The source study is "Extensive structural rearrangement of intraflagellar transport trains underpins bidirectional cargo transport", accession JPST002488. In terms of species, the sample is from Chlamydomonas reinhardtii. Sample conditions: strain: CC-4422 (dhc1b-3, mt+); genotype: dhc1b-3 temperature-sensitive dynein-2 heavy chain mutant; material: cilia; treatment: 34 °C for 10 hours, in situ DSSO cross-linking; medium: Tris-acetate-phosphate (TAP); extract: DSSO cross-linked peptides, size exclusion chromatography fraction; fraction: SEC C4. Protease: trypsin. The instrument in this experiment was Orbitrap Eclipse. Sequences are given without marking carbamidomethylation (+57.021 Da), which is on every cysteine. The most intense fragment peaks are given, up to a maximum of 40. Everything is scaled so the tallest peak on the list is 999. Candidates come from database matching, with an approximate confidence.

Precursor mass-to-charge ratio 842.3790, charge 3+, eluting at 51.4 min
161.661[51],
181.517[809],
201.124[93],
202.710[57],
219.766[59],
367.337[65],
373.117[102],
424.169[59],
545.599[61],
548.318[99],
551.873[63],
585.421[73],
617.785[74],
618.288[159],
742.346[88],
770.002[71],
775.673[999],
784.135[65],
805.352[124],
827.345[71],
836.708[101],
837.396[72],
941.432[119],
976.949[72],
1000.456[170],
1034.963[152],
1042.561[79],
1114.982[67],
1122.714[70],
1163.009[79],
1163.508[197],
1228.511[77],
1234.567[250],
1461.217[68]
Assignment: LSPCDAAEQATFPHYECPLYR
Est. probability: 0.90
PTMs: only the fixed ones | Matched intensity: 50% | Backbone bonds with an ion: 7 of 20 | Organism: Chlamydomonas reinhardtii
Annotated peaks: 201.124 b2, 373.117 PCD internal, 548.318 y4, 617.785 y9²⁺, 775.673 y19³⁺, 836.708 precursor-NH3³⁺, 837.396 y6, 941.432 y15²⁺, 976.949 y16²⁺, 1000.456 y7, 1163.009 y19²⁺, 1163.508 y19²⁺ isotope, 1234.567 y9